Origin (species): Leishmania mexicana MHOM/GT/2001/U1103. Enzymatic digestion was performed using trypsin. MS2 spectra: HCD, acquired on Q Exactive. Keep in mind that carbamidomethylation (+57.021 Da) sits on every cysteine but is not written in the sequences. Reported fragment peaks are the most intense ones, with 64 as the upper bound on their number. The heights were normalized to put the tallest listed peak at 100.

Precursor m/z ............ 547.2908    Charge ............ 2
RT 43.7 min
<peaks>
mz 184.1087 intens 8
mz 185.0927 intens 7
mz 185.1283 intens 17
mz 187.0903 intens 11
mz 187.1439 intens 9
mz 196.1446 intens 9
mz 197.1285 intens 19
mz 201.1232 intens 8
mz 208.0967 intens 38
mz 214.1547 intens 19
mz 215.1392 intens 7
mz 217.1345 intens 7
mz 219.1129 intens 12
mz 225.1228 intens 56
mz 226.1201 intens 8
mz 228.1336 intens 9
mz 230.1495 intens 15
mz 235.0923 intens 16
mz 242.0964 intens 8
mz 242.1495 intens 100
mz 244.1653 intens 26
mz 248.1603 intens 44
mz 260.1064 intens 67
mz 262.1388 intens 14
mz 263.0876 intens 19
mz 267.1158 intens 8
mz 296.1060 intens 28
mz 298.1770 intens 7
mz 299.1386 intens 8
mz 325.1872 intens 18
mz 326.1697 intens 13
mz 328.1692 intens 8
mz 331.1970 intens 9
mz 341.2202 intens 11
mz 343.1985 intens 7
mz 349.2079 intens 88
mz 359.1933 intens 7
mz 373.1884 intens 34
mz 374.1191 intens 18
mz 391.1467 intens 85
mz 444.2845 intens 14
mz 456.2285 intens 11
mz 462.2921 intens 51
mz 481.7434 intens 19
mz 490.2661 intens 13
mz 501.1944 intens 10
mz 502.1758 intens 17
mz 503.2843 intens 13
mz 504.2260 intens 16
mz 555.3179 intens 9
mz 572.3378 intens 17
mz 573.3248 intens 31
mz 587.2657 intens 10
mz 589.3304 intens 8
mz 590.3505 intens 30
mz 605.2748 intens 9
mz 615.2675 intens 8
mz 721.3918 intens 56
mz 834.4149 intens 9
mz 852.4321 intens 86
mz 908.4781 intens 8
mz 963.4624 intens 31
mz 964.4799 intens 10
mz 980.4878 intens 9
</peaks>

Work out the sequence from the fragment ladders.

Charge 2+ and m/z 547.2908 put the neutral mass of the precursor at 1092.567 Da.

In the y series, reading runs from the C-terminus and begins at water plus a proton (19.018):
y2 248.1603: +229.1425 = perhaps K + T (order unknown)
y3 349.2079: +101.0476 = T
y4 462.2921: +113.0842 = L/I
y5 590.3505: +128.0584 = Q
y6 721.3918: +131.0413 = M
y7 852.4321: +131.0403 = M
y8 980.4878: +128.0557 = Q
Taking the last y ion from MH+ leaves 113.09 = L/I

The b-ion series, read from the N-terminus, with a start of 1.007 (one proton):
b2 242.1495: +241.1422 = perhaps L/I + Q (order unknown)
b3 373.1884: +131.0389 = M
b4 504.2260: +131.0376 = M

Together the steps give LQMMQLT[gap 229.1425], with each open stretch written as its mass. Each L may be isoleucine.

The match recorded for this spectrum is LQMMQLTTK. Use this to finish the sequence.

The gap of 229.1425 is TK, calculated 229.143.
Total: 1092.567 Da calculated, 1092.567 Da from the precursor.

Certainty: 0.99
Assignments:
ion	m/z
int. LT-CO	187.1439
int. LT-H2O	197.1285
a2	214.1547
int. LT	215.1392
b2-NH3	225.1228
y2-H2O	230.1495
int. MM-CO	235.0923
b2	242.1495
y2	248.1603
int. QM	260.1064
int. MM	263.0876
int. QLT-H2O	325.1872
y3-H2O	331.1970
int. QLT	343.1985
y3	349.2079
b3	373.1884
int. QMM	391.1467
y4-H2O	444.2845
y4	462.2921
y8-H2O++	481.7434
b4	504.2260
y5-H2O	572.3378
y5-NH3	573.3248
y5	590.3505
b5-NH3	615.2675
y6	721.3918
y7-H2O	834.4149
y7	852.4321
y8-NH3	963.4624
y8	980.4878